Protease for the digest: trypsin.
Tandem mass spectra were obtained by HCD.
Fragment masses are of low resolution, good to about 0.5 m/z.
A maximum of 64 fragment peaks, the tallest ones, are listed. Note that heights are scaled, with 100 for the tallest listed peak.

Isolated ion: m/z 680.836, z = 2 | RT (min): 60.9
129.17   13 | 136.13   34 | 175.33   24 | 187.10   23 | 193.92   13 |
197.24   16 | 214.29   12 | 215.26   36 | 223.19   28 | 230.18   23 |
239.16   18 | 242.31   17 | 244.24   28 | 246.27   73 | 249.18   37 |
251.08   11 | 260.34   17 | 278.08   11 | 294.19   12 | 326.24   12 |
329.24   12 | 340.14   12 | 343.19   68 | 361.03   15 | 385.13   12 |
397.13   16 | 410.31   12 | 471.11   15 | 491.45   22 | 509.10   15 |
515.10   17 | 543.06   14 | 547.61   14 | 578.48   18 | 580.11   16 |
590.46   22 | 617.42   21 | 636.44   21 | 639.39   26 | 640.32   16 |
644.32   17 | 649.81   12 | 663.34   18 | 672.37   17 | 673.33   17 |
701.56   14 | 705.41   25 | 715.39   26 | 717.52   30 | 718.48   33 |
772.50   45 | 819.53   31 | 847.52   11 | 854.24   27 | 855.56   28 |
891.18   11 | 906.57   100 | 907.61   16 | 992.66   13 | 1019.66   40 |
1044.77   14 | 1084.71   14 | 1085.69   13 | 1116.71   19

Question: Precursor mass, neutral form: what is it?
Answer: 1359.657 Da, calculated as (m/z − 1.00728) × 2.

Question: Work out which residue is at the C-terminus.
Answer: Arginine, written R.

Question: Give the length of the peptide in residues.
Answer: 11 residues.

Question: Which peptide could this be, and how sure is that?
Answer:
1. YLTEHGLWDAR - 99%

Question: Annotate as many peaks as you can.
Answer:
175.33	y1
246.27	y2
547.61	y4
717.52	y6
1084.71	y9
543.06	y9 2+
644.32	b5
701.56	b6
249.18	a2
1085.69	y9 iso1